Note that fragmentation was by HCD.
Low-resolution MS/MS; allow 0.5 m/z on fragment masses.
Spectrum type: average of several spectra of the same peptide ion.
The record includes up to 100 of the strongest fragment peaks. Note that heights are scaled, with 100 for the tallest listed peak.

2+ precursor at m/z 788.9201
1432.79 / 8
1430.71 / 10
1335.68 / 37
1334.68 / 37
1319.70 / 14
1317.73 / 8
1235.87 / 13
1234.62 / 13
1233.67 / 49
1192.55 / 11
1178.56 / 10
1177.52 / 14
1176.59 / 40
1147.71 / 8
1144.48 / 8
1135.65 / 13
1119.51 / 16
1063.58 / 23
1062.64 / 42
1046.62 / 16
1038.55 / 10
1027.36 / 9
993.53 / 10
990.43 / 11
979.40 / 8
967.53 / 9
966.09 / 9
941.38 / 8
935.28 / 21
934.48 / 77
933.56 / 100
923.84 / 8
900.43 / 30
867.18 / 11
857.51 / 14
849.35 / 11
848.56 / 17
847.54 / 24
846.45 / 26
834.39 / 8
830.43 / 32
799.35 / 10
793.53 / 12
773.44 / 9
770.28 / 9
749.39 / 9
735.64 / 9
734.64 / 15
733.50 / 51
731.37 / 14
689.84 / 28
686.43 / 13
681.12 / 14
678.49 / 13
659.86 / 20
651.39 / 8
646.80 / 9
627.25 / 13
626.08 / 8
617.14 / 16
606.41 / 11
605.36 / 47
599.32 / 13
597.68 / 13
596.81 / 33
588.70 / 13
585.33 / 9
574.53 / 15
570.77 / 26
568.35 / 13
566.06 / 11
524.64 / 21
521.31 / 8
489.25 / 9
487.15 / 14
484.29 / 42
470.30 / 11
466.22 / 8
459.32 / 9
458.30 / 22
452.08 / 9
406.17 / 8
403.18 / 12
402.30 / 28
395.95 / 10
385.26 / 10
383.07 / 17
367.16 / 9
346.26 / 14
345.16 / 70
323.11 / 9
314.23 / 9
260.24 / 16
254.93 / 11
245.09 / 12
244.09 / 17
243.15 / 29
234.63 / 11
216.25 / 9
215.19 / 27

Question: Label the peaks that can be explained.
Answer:
| m/z | ion |
|---|---|
| 345.16 | y3 +AVR |
| 458.30 | y4 +I |
| 605.36 | y5 +F |
| 733.50 | y6 +Q |
| 846.45 | y7 +L |
| 933.56 | y8 +S |
| 1062.64 | y9 +E |
| 1176.59 | y10 +N |
| 1233.67 | y11 +G |
| 1334.68 | y12 +T |
| 243.15 | b2 +LE |
| 731.37 | b7 |
| 1119.51 | b10 +LQF |
| 1317.73 | y12-NH3 |
| 627.25 | b6-NH3 |
| 215.19 | a2 |
| 487.15 | a5 |
| 459.32 | y4 M+1 |
| 606.41 | y5 M+1 |
| 734.64 | y6 M+1 |
| 1063.58 | y9 M+1 |
| 1177.52 | y10 M+1 |
| 1234.62 | y11 M+1 |
| 1335.68 | y12 M+1 |

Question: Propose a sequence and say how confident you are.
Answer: LETGNESLQFIAVR
ID confidence: high

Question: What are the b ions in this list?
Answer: b2, b7 and b10.